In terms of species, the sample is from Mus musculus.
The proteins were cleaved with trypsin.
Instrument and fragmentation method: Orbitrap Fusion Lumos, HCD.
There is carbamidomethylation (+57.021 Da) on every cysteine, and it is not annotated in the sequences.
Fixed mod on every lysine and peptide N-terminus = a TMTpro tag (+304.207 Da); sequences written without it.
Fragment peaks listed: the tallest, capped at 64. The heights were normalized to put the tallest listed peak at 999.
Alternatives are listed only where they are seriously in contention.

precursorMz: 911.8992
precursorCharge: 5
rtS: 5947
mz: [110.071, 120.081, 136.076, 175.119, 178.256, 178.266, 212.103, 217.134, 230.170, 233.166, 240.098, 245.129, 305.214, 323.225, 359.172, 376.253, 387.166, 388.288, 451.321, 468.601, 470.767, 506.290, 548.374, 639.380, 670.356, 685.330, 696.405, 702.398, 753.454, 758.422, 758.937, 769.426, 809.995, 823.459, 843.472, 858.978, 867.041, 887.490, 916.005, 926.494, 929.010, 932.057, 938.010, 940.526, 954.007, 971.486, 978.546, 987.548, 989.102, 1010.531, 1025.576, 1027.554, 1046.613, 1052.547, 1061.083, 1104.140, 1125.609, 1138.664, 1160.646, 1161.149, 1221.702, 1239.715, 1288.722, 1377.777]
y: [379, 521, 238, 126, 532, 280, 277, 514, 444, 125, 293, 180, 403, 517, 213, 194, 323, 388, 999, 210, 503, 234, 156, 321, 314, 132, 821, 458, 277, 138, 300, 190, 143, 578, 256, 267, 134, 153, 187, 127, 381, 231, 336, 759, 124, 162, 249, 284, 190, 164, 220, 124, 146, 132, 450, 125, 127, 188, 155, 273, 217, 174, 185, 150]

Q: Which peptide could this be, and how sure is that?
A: AMYVSDKLEAGTVFINTYNKTDVAAPFGGMK
Confidence: secure

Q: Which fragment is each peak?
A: F immonium (120.081) | Y immonium (136.076) | PF-CO internal (217.134) | PF internal (245.129) | tag ion (305.214) | PFGG internal (359.172) | b1 (376.253) | y1 (451.321) | y6^2+ (470.767) | y7^2+ (506.290) | y3 (639.380) | b3 (670.356) | y4 (696.405) | b7^2+ (702.398) | b8^2+ (758.937) | b4 (769.426) | b9^2+ (823.459) | y5 (843.472) | b10^2+ (858.978) | b11^2+ (887.490) | b12-H2O^2+ (929.010) | b12^2+ (938.010) | y6 (940.526) | b6 (971.486) | b13-H2O^2+ (978.546) | b13^2+ (987.548) | b14^2+ (1061.083) | b22^3+ (1125.609)

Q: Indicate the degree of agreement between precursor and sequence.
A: The calculated m/z comes out at 911.9003, for an error of -1.2 ppm.